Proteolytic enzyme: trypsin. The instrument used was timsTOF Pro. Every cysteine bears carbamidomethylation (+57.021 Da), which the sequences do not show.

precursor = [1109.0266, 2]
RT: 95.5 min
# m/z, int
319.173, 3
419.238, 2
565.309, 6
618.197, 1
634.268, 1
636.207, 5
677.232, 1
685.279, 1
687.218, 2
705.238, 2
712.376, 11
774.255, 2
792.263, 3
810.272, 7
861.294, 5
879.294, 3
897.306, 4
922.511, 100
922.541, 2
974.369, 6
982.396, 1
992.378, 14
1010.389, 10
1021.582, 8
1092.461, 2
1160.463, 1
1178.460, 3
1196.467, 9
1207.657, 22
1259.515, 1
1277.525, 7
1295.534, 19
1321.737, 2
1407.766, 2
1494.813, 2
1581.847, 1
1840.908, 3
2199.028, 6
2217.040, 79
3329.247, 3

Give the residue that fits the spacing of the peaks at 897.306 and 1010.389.
Subtraction gives 113.083, which matches the residue mass of leucine or isoleucine (L/I) (113.084).

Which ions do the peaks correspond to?
319.173: y3 | 565.309: y5 | 712.376: y6 | 922.511: y8 | 1021.582: y9 | 1207.657: y10 | 1407.766: y12 | 1494.813: y13 | 1581.847: y14 | 1840.908: y17 | 636.207: b7 | 810.272: b9 | 897.306: b10 | 1010.389: b11 | 1196.467: b12 | 1295.534: b13 | 618.197: b7-H2O | 705.238: b8-H2O | 792.263: b9-H2O | 879.294: b10-H2O | 992.378: b11-H2O | 1178.460: b12-H2O | 1277.525: b13-H2O | 982.396: a11 | 2217.040: prec

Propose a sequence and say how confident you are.
1) SDSSSGDSSSIWVPIFFVGSR: 99%

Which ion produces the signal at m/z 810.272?
At m/z 810.272: b9, corresponding to the first 9 residues (SDSSSGDSS), charge 1+.

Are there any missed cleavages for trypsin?
No site was missed.

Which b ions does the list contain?
b7, b9, b10, b11, b12 and b13.